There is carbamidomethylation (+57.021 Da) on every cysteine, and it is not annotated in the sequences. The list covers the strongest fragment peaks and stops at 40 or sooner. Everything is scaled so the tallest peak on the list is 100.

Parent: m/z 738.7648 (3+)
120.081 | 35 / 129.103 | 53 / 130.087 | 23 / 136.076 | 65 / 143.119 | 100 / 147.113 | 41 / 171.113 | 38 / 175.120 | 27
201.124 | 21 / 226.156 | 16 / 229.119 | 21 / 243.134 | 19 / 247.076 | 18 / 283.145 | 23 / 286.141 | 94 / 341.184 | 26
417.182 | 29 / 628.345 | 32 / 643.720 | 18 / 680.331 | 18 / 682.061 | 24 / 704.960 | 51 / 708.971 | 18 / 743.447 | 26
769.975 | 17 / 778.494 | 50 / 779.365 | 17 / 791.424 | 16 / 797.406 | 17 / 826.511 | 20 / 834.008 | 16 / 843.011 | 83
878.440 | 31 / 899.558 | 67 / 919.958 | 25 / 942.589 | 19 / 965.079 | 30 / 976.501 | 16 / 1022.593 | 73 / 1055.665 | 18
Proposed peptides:
1. GIDMIEFPKKIAKNAANLIK (99%)
Formula: C101H172N26O27S
Calculated mass: 2213.2606 Da
Bond coverage: 10 of 19
Protein match: cGMP-dependent protein kinase 1 (PRKG1, Q13976)
Species: Homo sapiens
Assigned peaks: {"y1": 147.113, "y7": 743.447, "y9": 942.589, "y10": 1055.665, "y13++": 704.960, "y14++": 778.494, "y15++": 843.011, "y16++": 899.558, "y17++": 965.079, "y17+++": 643.720, "y18++": 1022.593, "y18+++": 682.061, "b2": 171.113, "b3": 286.141, "b4": 417.182, "y1-H2O": 129.103, "y1-NH3": 130.087, "y14-NH3++": 769.975, "y15-H2O++": 834.008, "b11-NH3++": 628.345, "a2": 143.119, "ID-CO internal": 201.124, "PK internal": 226.156, "ID internal": 229.119, "IE internal": 243.134, "DM internal": 247.076, "Imm-F": 120.081}

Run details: Species sampled: Homo sapiens. Protein digestion was performed with trypsin. How were the ions fragmented? By HCD.